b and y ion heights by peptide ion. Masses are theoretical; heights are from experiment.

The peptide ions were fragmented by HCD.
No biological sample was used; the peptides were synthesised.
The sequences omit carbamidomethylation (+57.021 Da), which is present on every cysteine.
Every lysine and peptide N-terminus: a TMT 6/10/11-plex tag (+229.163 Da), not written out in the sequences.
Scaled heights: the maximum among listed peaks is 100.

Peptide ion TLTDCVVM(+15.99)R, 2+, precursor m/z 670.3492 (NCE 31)
m/z: 175.119; intensity: 33; annotation: y1
m/z: 322.154; intensity: 1; annotation: y2
m/z: 331.218; intensity: 23; annotation: b1
m/z: 444.302; intensity: 16; annotation: b2
m/z: 520.291; intensity: 1; annotation: y4
m/z: 545.350; intensity: 13; annotation: b3
m/z: 660.377; intensity: 100; annotation: b4
m/z: 680.322; intensity: 20; annotation: y5
m/z: 795.349; intensity: 2; annotation: y6
m/z: 820.407; intensity: 46; annotation: b5
m/z: 896.396; intensity: 6; annotation: y7
m/z: 919.476; intensity: 56; annotation: b6
m/z: 1009.481; intensity: 5; annotation: y8
m/z: 1018.544; intensity: 34; annotation: b7
m/z: 1165.579; intensity: 5; annotation: b8

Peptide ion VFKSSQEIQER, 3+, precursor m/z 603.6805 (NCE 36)
m/z: 175.119; intensity: 51; annotation: y1
m/z: 304.162; intensity: 6; annotation: y2
m/z: 329.239; intensity: 22; annotation: b1
m/z: 417.286; intensity: 9; annotation: b3^2
m/z: 432.220; intensity: 6; annotation: y3
m/z: 460.802; intensity: 9; annotation: b4^2
m/z: 476.307; intensity: 7; annotation: b2
m/z: 504.318; intensity: 14; annotation: b5^2
m/z: 545.304; intensity: 27; annotation: y4
m/z: 568.347; intensity: 25; annotation: b6^2
m/z: 632.869; intensity: 100; annotation: b7^2
m/z: 667.367; intensity: 11; annotation: y9^2
m/z: 674.347; intensity: 7; annotation: y5
m/z: 689.411; intensity: 26; annotation: b8^2
m/z: 740.901; intensity: 41; annotation: y10^2
m/z: 753.440; intensity: 21; annotation: b9^2
m/z: 802.405; intensity: 7; annotation: y6
m/z: 817.961; intensity: 27; annotation: b10^2
m/z: 889.437; intensity: 10; annotation: y7
m/z: 976.469; intensity: 20; annotation: y8
m/z: 1264.730; intensity: 2; annotation: b7

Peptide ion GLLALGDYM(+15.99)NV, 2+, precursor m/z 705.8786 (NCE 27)
m/z: 118.086; intensity: 2; annotation: y1
m/z: 232.129; intensity: 41; annotation: y2
m/z: 379.165; intensity: 29; annotation: y3
m/z: 400.276; intensity: 7; annotation: b2
m/z: 513.360; intensity: 27; annotation: b3
m/z: 542.228; intensity: 8; annotation: y4
m/z: 584.397; intensity: 60; annotation: b4
m/z: 657.255; intensity: 1; annotation: y5
m/z: 697.481; intensity: 77; annotation: b5
m/z: 714.276; intensity: 3; annotation: y6
m/z: 754.502; intensity: 21; annotation: b6
m/z: 827.360; intensity: 5; annotation: y7
m/z: 869.529; intensity: 100; annotation: b7
m/z: 898.398; intensity: 2; annotation: y8
m/z: 1032.593; intensity: 64; annotation: b8
m/z: 1179.628; intensity: 41; annotation: b9
m/z: 1293.671; intensity: 1; annotation: b10

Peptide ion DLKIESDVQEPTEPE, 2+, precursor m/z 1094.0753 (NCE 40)
m/z: 148.060; intensity: 8; annotation: y1
m/z: 245.113; intensity: 57; annotation: y2
m/z: 345.197; intensity: 14; annotation: b1
m/z: 458.281; intensity: 5; annotation: b2
m/z: 572.256; intensity: 2; annotation: y5
m/z: 630.366; intensity: 100; annotation: b7^2
m/z: 679.900; intensity: 16; annotation: b8^2
m/z: 743.930; intensity: 21; annotation: b9^2
m/z: 808.451; intensity: 8; annotation: b10^2
m/z: 815.539; intensity: 14; annotation: b3
m/z: 928.623; intensity: 5; annotation: b4
m/z: 1057.666; intensity: 5; annotation: b5
m/z: 1144.698; intensity: 1; annotation: b6
m/z: 1259.725; intensity: 16; annotation: b7
m/z: 1358.793; intensity: 3; annotation: b8
m/z: 1486.852; intensity: 2; annotation: b9

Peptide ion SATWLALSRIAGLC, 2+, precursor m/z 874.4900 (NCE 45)
m/z: 179.048; intensity: 89; annotation: y1
m/z: 292.133; intensity: 16; annotation: y2
m/z: 317.202; intensity: 94; annotation: b1
m/z: 349.154; intensity: 4; annotation: y3
m/z: 388.239; intensity: 65; annotation: b2
m/z: 420.191; intensity: 6; annotation: y4
m/z: 489.287; intensity: 100; annotation: b3
m/z: 608.356; intensity: 11; annotation: b9^2
m/z: 675.366; intensity: 97; annotation: b4
m/z: 689.376; intensity: 10; annotation: y6
m/z: 776.408; intensity: 8; annotation: y7
m/z: 788.450; intensity: 66; annotation: b5
m/z: 859.488; intensity: 66; annotation: b6
m/z: 889.492; intensity: 7; annotation: y8
m/z: 960.530; intensity: 16; annotation: y9
m/z: 972.572; intensity: 14; annotation: b7
m/z: 1059.604; intensity: 4; annotation: b8
m/z: 1073.614; intensity: 11; annotation: y10
m/z: 1259.693; intensity: 6; annotation: y11
m/z: 1360.741; intensity: 3; annotation: y12

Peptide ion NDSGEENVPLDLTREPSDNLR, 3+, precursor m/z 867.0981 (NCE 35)
m/z: 175.119; intensity: 64; annotation: y1
m/z: 288.203; intensity: 9; annotation: y2
m/z: 344.213; intensity: 17; annotation: b1
m/z: 402.246; intensity: 96; annotation: y3
m/z: 459.240; intensity: 57; annotation: b2
m/z: 493.754; intensity: 4; annotation: y8^2
m/z: 517.273; intensity: 4; annotation: y4
m/z: 544.278; intensity: 4; annotation: y9^2
m/z: 546.272; intensity: 17; annotation: b3
m/z: 600.820; intensity: 79; annotation: y10^2
m/z: 603.294; intensity: 19; annotation: b4
m/z: 604.305; intensity: 8; annotation: y5
m/z: 658.334; intensity: 4; annotation: y11^2
m/z: 701.358; intensity: 64; annotation: y6
m/z: 732.336; intensity: 49; annotation: b5
m/z: 763.402; intensity: 15; annotation: y13^2
m/z: 812.936; intensity: 6; annotation: y14^2
m/z: 830.400; intensity: 19; annotation: y7
m/z: 861.379; intensity: 68; annotation: b6
m/z: 869.958; intensity: 9; annotation: y15^2
m/z: 885.447; intensity: 9; annotation: b14^2
m/z: 934.479; intensity: 9; annotation: y16^2
m/z: 949.968; intensity: 8; annotation: b15^2
m/z: 975.422; intensity: 100; annotation: b7
m/z: 1027.511; intensity: 13; annotation: y18^2
m/z: 1071.027; intensity: 28; annotation: y19^2
m/z: 1074.490; intensity: 40; annotation: b8
m/z: 1099.524; intensity: 25; annotation: b18^2
m/z: 1128.541; intensity: 4; annotation: y20^2
m/z: 1156.546; intensity: 8; annotation: b19^2
m/z: 1200.633; intensity: 9; annotation: y10
m/z: 1213.088; intensity: 9; annotation: b20^2
m/z: 1284.627; intensity: 2; annotation: b10
m/z: 1399.654; intensity: 17; annotation: b11
m/z: 1525.797; intensity: 4; annotation: y13

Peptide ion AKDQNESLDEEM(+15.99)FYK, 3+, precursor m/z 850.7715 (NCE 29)
m/z: 376.276; intensity: 29; annotation: y1
m/z: 387.250; intensity: 79; annotation: b3^2
m/z: 417.225; intensity: 7; annotation: y4^2
m/z: 539.339; intensity: 29; annotation: y2
m/z: 572.822; intensity: 29; annotation: b6^2
m/z: 616.338; intensity: 29; annotation: b7^2
m/z: 672.880; intensity: 43; annotation: b8^2
m/z: 686.407; intensity: 36; annotation: y3
m/z: 730.393; intensity: 100; annotation: b9^2
m/z: 794.915; intensity: 64; annotation: b10^2
m/z: 833.443; intensity: 21; annotation: y4
m/z: 859.436; intensity: 71; annotation: b11^2
m/z: 932.954; intensity: 36; annotation: b12^2
m/z: 962.485; intensity: 7; annotation: y5
m/z: 1006.488; intensity: 7; annotation: b13^2
m/z: 1091.528; intensity: 7; annotation: y6

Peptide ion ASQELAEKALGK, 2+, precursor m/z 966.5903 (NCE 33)
m/z: 301.207; intensity: 46; annotation: b1
m/z: 376.276; intensity: 51; annotation: y1
m/z: 388.239; intensity: 33; annotation: b2
m/z: 433.297; intensity: 100; annotation: y2
m/z: 516.298; intensity: 26; annotation: b3
m/z: 546.381; intensity: 56; annotation: y3
m/z: 587.882; intensity: 15; annotation: y7^2
m/z: 617.418; intensity: 58; annotation: y4
m/z: 644.424; intensity: 31; annotation: y8^2
m/z: 645.341; intensity: 80; annotation: b4
m/z: 658.385; intensity: 16; annotation: b8^2
m/z: 693.903; intensity: 39; annotation: b9^2
m/z: 708.945; intensity: 12; annotation: y9^2
m/z: 750.445; intensity: 30; annotation: b10^2
m/z: 758.425; intensity: 53; annotation: b5
m/z: 772.974; intensity: 14; annotation: y10^2
m/z: 778.956; intensity: 14; annotation: b11^2
m/z: 816.490; intensity: 37; annotation: y11^2
m/z: 829.462; intensity: 39; annotation: b6
m/z: 974.676; intensity: 60; annotation: y5
m/z: 1103.719; intensity: 27; annotation: y6
m/z: 1174.756; intensity: 38; annotation: y7
m/z: 1287.840; intensity: 31; annotation: y8
m/z: 1315.762; intensity: 29; annotation: b8
m/z: 1386.799; intensity: 34; annotation: b9
m/z: 1499.883; intensity: 17; annotation: b10
m/z: 1631.973; intensity: 17; annotation: y11

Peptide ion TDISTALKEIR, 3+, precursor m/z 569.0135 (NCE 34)
m/z: 175.119; intensity: 32; annotation: y1
m/z: 288.203; intensity: 92; annotation: y2
m/z: 331.218; intensity: 3; annotation: b1
m/z: 417.246; intensity: 1; annotation: y3
m/z: 444.297; intensity: 2; annotation: y5^2
m/z: 446.245; intensity: 30; annotation: b2
m/z: 479.816; intensity: 3; annotation: y6^2
m/z: 530.340; intensity: 3; annotation: y7^2
m/z: 559.329; intensity: 8; annotation: b3
m/z: 573.856; intensity: 5; annotation: y8^2
m/z: 630.398; intensity: 39; annotation: y9^2
m/z: 644.897; intensity: 19; annotation: b8^2
m/z: 646.361; intensity: 4; annotation: b4
m/z: 687.911; intensity: 7; annotation: y10^2
m/z: 709.419; intensity: 100; annotation: b9^2
m/z: 747.409; intensity: 4; annotation: b5
m/z: 765.961; intensity: 19; annotation: b10^2
m/z: 818.446; intensity: 3; annotation: b6
m/z: 931.530; intensity: 1; annotation: b7
m/z: 1146.704; intensity: 1; annotation: y8

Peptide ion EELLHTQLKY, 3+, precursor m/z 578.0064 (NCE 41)
m/z: 182.081; intensity: 1; annotation: y1
m/z: 359.213; intensity: 10; annotation: b1
m/z: 426.245; intensity: 11; annotation: b5^2
m/z: 476.769; intensity: 12; annotation: b6^2
m/z: 488.255; intensity: 67; annotation: b2
m/z: 509.798; intensity: 2; annotation: y6^2
m/z: 539.339; intensity: 32; annotation: y2
m/z: 540.798; intensity: 4; annotation: b7^2
m/z: 566.340; intensity: 2; annotation: y7^2
m/z: 597.340; intensity: 1; annotation: b8^2
m/z: 601.339; intensity: 100; annotation: b3
m/z: 652.423; intensity: 26; annotation: y3
m/z: 714.424; intensity: 83; annotation: b4
m/z: 780.482; intensity: 14; annotation: y4
m/z: 851.482; intensity: 3; annotation: b5
m/z: 881.529; intensity: 19; annotation: y5
m/z: 1018.588; intensity: 2; annotation: y6

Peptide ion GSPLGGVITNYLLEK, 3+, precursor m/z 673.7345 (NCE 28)
m/z: 374.224; intensity: 4; annotation: b2
m/z: 376.276; intensity: 49; annotation: y1
m/z: 447.779; intensity: 3; annotation: y5^2
m/z: 505.318; intensity: 90; annotation: y2
m/z: 555.324; intensity: 3; annotation: y7^2
m/z: 584.361; intensity: 4; annotation: b4
m/z: 618.402; intensity: 100; annotation: y3
m/z: 698.403; intensity: 27; annotation: b6
m/z: 731.486; intensity: 62; annotation: y4
m/z: 797.472; intensity: 68; annotation: b7
m/z: 894.550; intensity: 20; annotation: y5
m/z: 910.556; intensity: 31; annotation: b8
m/z: 1008.593; intensity: 11; annotation: y6
m/z: 1011.604; intensity: 13; annotation: b9
m/z: 1109.640; intensity: 13; annotation: y7
m/z: 1125.646; intensity: 13; annotation: b10
m/z: 1222.724; intensity: 3; annotation: y8
m/z: 1288.710; intensity: 7; annotation: b11

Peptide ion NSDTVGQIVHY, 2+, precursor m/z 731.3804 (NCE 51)
m/z: 319.140; intensity: 11; annotation: y2
m/z: 344.213; intensity: 17; annotation: b1
m/z: 431.245; intensity: 11; annotation: b2
m/z: 546.272; intensity: 100; annotation: b3
m/z: 647.320; intensity: 58; annotation: b4
m/z: 746.388; intensity: 16; annotation: b5
m/z: 803.410; intensity: 20; annotation: b6
m/z: 931.468; intensity: 7; annotation: b7

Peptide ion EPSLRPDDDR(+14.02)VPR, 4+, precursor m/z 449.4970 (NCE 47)
m/z: 175.119; intensity: 61; annotation: y1
m/z: 271.182; intensity: 51; annotation: y4^2
m/z: 272.172; intensity: 66; annotation: y2
m/z: 359.213; intensity: 100; annotation: b1
m/z: 371.240; intensity: 33; annotation: y3
m/z: 386.209; intensity: 17; annotation: y6^2
m/z: 406.745; intensity: 7; annotation: b5^2
m/z: 443.723; intensity: 7; annotation: y7^2
m/z: 455.271; intensity: 5; annotation: b6^2
m/z: 456.266; intensity: 15; annotation: b2
m/z: 475.583; intensity: 4; annotation: b10^3
m/z: 479.592; intensity: 5; annotation: y12^3
m/z: 492.249; intensity: 17; annotation: y8^2
m/z: 512.785; intensity: 17; annotation: b7^2
m/z: 543.298; intensity: 39; annotation: b3
m/z: 570.298; intensity: 10; annotation: y9^2
m/z: 627.812; intensity: 8; annotation: b9^2
m/z: 656.382; intensity: 6; annotation: b4

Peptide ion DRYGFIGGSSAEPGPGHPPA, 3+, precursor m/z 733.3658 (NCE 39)
m/z: 187.108; intensity: 100; annotation: y2
m/z: 251.153; intensity: 2; annotation: b2^2
m/z: 284.160; intensity: 88; annotation: y3
m/z: 345.197; intensity: 8; annotation: b1
m/z: 434.729; intensity: 2; annotation: b5^2
m/z: 491.271; intensity: 2; annotation: b6^2
m/z: 501.298; intensity: 3; annotation: b2
m/z: 519.782; intensity: 2; annotation: b7^2
m/z: 548.293; intensity: 2; annotation: b8^2
m/z: 591.809; intensity: 8; annotation: b9^2
m/z: 635.325; intensity: 18; annotation: b10^2
m/z: 670.843; intensity: 14; annotation: b11^2
m/z: 729.368; intensity: 2; annotation: y8
m/z: 735.365; intensity: 25; annotation: b12^2
m/z: 783.891; intensity: 5; annotation: b13^2
m/z: 812.402; intensity: 8; annotation: b14^2
m/z: 868.451; intensity: 2; annotation: b5
m/z: 889.439; intensity: 3; annotation: b16^2
m/z: 981.536; intensity: 1; annotation: b6
m/z: 1038.557; intensity: 1; annotation: b7
m/z: 1095.578; intensity: 1; annotation: b8
m/z: 1182.610; intensity: 1; annotation: b9
m/z: 1269.642; intensity: 1; annotation: b10
m/z: 1340.680; intensity: 2; annotation: b11
m/z: 1469.722; intensity: 7; annotation: b12
m/z: 1623.797; intensity: 1; annotation: b14